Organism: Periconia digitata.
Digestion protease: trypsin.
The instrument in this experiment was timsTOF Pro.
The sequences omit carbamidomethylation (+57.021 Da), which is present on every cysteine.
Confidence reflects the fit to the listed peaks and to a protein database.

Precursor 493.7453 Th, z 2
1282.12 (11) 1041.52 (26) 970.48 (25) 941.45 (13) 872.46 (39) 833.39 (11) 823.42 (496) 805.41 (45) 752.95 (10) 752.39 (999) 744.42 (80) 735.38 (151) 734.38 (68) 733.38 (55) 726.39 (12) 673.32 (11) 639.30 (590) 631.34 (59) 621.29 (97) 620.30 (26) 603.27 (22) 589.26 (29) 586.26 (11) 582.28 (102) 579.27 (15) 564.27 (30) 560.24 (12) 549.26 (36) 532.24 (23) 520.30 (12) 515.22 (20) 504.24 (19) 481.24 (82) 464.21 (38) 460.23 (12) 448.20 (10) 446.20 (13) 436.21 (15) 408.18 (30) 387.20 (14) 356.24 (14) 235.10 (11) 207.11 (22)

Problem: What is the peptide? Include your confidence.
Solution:
- YALGTNYGK (confident, 99%)

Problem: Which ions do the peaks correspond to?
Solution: y7+ = 752.39 | y6+ = 639.30 | y8+ = 823.42 | y5+ = 582.28 | y6-H2O+ = 621.29 | y4+ = 481.24 | y7-H2O+ = 734.38 | y8-H2O+ = 805.41 | y4-NH3+ = 464.21 | y5-H2O+ = 564.27 | b6+ = 620.30 | a2+ = 207.11 | b4-H2O+ = 387.20

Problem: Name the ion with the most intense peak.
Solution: Peak at m/z 752.39, assigned y7+: the last 7 residues (LGTNYGK), charge 1+.